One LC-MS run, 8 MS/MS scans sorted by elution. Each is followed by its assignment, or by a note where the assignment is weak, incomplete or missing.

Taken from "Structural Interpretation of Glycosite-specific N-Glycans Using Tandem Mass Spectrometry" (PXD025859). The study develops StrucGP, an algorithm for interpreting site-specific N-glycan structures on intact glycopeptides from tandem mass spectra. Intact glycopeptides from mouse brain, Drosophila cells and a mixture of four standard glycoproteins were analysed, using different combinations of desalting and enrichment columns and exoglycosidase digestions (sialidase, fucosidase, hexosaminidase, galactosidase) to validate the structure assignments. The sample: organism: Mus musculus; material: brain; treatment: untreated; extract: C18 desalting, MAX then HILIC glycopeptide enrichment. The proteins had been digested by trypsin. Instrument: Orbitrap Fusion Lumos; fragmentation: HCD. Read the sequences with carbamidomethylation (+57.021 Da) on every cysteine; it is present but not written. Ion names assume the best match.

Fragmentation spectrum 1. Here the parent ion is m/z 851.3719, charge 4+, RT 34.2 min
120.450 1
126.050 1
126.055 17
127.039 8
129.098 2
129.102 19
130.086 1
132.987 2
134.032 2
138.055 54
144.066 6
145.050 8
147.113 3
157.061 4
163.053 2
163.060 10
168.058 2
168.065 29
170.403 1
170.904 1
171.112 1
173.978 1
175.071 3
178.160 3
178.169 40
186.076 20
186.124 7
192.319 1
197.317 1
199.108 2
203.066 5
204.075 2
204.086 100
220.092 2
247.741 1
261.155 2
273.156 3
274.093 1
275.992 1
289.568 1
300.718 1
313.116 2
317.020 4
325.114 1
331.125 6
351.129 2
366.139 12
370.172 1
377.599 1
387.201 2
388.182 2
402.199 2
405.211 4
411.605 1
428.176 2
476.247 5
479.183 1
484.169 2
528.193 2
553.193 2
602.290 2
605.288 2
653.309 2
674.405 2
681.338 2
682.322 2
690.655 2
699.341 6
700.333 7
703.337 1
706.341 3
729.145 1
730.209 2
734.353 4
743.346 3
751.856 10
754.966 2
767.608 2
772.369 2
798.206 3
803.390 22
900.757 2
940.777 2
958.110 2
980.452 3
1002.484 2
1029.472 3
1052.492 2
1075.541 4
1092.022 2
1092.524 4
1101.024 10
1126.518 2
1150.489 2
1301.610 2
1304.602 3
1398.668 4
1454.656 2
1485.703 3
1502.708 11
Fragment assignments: 129.102 [y1-18]; 130.086 [y1-17]; 147.113 [y1]; 175.071 [a2]; 203.066 [b2]; 261.155 [y2]; 273.156 [int(SGK)]; 313.116 [b3-18]; 331.125 [b3]; 387.201 [y4-18]; 388.182 [y4-17]; 402.199 [y8^2+]; 405.211 [y4]; 428.176 [int(PTGGD)]; 476.247 [y5]; 605.288 [y6]; 703.337 [y15^2+]; 706.341 [y7]; 734.353 [y24^3+]; 743.346 [y16-17^2+]; 751.856 [y16^2+]; 803.390 [y8]; 1052.492 [y23^2+]; 1075.541 [y11]; 1092.022 [y24-18^2+]; 1092.524 [y24-17^2+]; 1101.024 [y24^2+]; 1304.602 [y14]; 1502.708 [y16]
Leading candidate: SDQSS[Phospho]TEDSGKPTGGNSGKPTGGDSGKPTEAGSNK (0.25); SDQS[Phospho]STEDSGKPTGGNSGKPTGGDSGKPTEAGSNK (0.25); SDQSSTEDS[Phospho]GKPTGGNSGKPTGGDSGKPTEAGSNK (0.20); SDQSST[Phospho]EDSGKPTGGNSGKPTGGDSGKPTEAGSNK (0.15)
Too few site-determining ions to place the modification firmly.

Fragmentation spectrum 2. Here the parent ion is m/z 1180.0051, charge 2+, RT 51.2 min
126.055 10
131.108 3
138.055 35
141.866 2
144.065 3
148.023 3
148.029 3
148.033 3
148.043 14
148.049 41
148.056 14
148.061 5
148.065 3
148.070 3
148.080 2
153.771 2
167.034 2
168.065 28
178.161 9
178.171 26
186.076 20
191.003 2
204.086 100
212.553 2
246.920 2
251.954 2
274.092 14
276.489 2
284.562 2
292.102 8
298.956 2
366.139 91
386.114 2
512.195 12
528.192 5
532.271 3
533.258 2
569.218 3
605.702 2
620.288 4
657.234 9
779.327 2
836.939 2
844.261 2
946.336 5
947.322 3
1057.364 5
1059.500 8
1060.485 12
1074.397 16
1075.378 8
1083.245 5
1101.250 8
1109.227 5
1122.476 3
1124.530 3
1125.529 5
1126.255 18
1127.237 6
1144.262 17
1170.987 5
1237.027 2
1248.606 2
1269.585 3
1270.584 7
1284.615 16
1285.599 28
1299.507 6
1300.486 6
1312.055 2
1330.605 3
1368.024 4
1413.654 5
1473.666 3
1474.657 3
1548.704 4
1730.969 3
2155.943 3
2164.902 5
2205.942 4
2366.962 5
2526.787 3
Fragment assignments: no assignments
Leading candidate: not identified

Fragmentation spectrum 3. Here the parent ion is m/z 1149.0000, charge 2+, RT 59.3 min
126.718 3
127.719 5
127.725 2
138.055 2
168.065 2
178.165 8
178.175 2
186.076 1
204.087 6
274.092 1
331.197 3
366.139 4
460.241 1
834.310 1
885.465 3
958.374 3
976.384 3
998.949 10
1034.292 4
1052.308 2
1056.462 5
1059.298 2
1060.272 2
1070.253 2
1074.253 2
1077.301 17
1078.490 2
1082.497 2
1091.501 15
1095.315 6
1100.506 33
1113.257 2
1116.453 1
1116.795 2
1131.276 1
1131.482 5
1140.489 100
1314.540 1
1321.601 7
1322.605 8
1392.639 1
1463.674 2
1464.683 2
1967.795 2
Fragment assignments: 331.197 [y3]; 460.241 [y4]; 834.310 [b9]; 885.465 [y8]; 958.374 [b11-18]; 976.384 [b11]; 1140.489 [prec-17^2+]; 1314.540 [b15-98]; 1321.601 [y12]; 1322.605 [y12 M+1]; 1392.639 [y13]; 1463.674 [y14]; 1464.683 [y14 M+1]
Leading candidate: EGDGSATTDAAPATS[Phospho]PKAEEPSK (0.75); EGDGSATTDAAPAT[Phospho]SPKAEEPSK (0.10)
Too few site-determining ions to place the modification firmly.

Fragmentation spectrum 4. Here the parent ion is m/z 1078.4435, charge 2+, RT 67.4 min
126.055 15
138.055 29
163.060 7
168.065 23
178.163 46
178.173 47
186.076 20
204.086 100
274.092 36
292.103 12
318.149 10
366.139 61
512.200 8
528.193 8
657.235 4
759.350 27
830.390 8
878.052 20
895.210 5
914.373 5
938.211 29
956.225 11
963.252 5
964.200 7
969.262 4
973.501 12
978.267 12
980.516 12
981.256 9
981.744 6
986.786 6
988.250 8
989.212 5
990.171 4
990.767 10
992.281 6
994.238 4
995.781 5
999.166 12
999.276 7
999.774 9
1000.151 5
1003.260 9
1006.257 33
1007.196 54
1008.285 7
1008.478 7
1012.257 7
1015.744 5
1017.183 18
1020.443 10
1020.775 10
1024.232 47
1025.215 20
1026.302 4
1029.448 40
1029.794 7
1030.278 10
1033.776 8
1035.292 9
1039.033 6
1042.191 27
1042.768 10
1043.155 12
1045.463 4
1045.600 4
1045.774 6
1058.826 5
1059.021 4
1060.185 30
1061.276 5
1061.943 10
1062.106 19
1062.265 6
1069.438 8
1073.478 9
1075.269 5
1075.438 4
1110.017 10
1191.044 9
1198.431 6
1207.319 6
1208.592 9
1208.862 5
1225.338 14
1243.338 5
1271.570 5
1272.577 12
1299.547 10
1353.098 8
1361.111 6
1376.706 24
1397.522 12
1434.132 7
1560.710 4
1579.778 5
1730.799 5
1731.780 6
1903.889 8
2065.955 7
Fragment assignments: 759.350 [y7]; 830.390 [y8]; 914.373 [y19^2+]; 1029.448 [prec-98^2+]; 1069.438 [prec-18^2+]; 1073.478 [y11]; 1198.431 [b13]; 1272.577 [y14]; 1299.547 [b16-98]; 1397.522 [b16]
Leading candidate: AGEASAES[Phospho]TGAADGAAPEEGEAK (0.15); AGEAS[Phospho]AESTGAADGAAPEEGEAK (0.10); AGEASAEST[Phospho]GAADGAAPEEGEAK (0.05)
Too few site-determining ions to place the modification firmly.

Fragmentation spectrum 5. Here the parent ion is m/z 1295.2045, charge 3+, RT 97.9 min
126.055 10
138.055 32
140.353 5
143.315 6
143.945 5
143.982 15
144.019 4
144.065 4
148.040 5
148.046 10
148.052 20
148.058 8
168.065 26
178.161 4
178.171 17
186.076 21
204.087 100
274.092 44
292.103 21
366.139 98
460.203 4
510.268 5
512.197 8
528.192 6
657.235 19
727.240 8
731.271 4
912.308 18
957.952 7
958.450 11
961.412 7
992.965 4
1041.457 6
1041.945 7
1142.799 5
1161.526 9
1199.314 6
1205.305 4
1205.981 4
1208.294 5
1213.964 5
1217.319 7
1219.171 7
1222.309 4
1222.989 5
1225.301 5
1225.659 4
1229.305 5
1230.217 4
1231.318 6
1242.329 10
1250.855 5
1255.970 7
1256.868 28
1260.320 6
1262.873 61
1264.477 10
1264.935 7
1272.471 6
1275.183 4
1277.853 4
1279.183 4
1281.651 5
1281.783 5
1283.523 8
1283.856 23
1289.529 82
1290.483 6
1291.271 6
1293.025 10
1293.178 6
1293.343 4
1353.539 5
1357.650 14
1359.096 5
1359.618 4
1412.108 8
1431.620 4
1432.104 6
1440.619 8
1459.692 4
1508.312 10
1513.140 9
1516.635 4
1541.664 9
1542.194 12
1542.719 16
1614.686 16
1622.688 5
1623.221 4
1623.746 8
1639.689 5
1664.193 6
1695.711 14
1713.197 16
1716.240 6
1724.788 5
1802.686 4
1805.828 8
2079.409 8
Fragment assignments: 460.203 [b4]; 510.268 [y4]; 957.952 [y18^2+]; 958.450 [y18^2+ M+1]; 961.412 [y8]; 1041.457 [y19^2+]; 1161.526 [y10]; 1289.529 [prec-17^3+]; 1357.650 [y12]; 1802.686 [b16]
Leading candidate: ETTQPETCDGHGCETVS[Phospho]PSNSATPVSLGVQS[Phospho]PEHK (0.35); ETTQPETCDGHGCETVSPSNSAT[Phospho]PVSLGVQS[Phospho]PEHK (0.10)
Too few site-determining ions to place the modification firmly.

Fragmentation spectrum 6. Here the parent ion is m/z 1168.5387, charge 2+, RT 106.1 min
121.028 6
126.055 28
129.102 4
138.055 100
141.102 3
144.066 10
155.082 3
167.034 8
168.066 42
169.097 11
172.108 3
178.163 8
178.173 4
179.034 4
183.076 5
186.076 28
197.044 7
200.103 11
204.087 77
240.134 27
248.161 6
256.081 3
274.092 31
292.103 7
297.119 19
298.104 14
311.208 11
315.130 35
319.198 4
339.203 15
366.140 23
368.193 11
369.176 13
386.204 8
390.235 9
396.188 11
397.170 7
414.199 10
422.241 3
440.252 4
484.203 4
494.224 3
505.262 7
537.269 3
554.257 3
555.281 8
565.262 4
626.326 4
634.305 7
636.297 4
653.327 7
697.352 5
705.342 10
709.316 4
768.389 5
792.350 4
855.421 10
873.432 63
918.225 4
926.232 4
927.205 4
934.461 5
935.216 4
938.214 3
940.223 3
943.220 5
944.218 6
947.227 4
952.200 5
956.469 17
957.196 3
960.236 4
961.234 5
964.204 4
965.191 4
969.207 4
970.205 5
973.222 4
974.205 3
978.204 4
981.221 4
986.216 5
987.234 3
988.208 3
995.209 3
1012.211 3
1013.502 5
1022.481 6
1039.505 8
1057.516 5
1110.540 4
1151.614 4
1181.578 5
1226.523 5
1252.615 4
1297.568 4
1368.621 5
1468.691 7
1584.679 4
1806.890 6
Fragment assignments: 129.102 [y1-18]; 172.108 [a2]; 183.076 [b2-17]; 200.103 [b2]; 240.134 [int(PAA)]; 248.161 [y2]; 297.119 [b3-18]; 298.104 [b3-17]; 315.130 [b3]; 319.198 [y3]; 339.203 [int(VPAA)]; 369.176 [int(PAAE)]; 386.204 [a4]; 390.235 [y4]; 396.188 [b4-18]; 397.170 [b4-17]; 414.199 [b4]; 440.252 [int(PAAVT)]; 484.203 [int(PAAED)]; 494.224 [b5-17]; 505.262 [y5]; 555.281 [int(PAAVTD)]; 565.262 [b6-17]; 634.305 [y6]; 636.297 [b7-17]; 653.327 [b7]; 705.342 [y7]; 855.421 [y9-18]; 873.432 [y9]; 956.469 [y10-98]; 1022.481 [b11-17]; 1039.505 [b11]; 1057.516 [y11-98]; 1110.540 [b12]; 1181.578 [b13]; 1226.523 [y12]; 1297.568 [y13]; 1584.679 [y16]
Leading candidate: QADVPAAVTDAAATT[Phospho]PAAEDAATK (0.95)

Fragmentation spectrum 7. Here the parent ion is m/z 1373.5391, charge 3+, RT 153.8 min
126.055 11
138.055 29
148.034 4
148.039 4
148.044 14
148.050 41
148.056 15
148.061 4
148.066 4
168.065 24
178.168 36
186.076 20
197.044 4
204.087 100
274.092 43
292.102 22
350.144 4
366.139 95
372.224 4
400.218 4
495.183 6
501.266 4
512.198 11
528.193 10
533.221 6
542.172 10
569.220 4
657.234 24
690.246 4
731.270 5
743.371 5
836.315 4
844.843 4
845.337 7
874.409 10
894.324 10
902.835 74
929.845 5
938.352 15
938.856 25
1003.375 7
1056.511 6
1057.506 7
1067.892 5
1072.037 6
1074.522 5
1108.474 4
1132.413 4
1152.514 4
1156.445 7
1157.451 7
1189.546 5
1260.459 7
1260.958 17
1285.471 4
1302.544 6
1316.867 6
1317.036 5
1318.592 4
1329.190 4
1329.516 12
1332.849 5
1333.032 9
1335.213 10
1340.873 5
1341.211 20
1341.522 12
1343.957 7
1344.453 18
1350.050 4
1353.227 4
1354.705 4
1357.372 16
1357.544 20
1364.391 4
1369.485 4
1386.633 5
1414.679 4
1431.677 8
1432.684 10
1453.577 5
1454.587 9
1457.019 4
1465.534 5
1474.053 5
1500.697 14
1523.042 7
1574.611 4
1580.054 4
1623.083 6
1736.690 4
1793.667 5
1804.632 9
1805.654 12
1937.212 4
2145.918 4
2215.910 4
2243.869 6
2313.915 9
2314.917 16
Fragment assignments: 372.224 [a5]; 400.218 [b5]; 501.266 [b6]; 533.221 [y5]; 743.371 [b8]; 874.409 [b9]; 894.324 [y16-17^2+]; 902.835 [y16^2+]; 929.845 [y17-17^2+]; 938.352 [y17^2+]; 938.856 [y17^2+ M+1]; 1056.511 [b11-18]; 1057.506 [b11-17]; 1074.522 [b11]; 1156.445 [y10]; 1157.451 [y10 M+1]; 1189.546 [b12]; 1260.459 [y22^2+]; 1260.958 [y22^2+ M+1]; 1318.592 [b13]; 1343.957 [y23^2+]; 1344.453 [y23^2+ M+1]; 1431.677 [b14]; 1432.684 [b14 M+1]; 1453.577 [y13]; 1454.587 [y13 M+1]; 1500.697 [b15-98]; 2313.915 [b21]; 2314.917 [b21 M+1]
Leading candidate: AASGITNQMSIDELS[Phospho]PCEEEAPS[Phospho]SPAEDEHNQN[Deamidated]GNLD as its M+1 isotope (0.70); AASGITNQMSIDELS[Phospho]PCEEEAPS[Phospho]SPAEDEHNQNGN[Deamidated]LD as its M+1 isotope (0.10)

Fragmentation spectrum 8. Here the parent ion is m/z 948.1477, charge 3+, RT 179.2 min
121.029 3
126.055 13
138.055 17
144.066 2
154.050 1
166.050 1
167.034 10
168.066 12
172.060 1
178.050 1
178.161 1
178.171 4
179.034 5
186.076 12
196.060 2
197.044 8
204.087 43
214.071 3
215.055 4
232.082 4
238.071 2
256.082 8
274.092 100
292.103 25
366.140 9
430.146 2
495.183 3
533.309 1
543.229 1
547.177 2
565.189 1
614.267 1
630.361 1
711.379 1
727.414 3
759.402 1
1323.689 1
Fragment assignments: no assignments
Leading candidate: not identified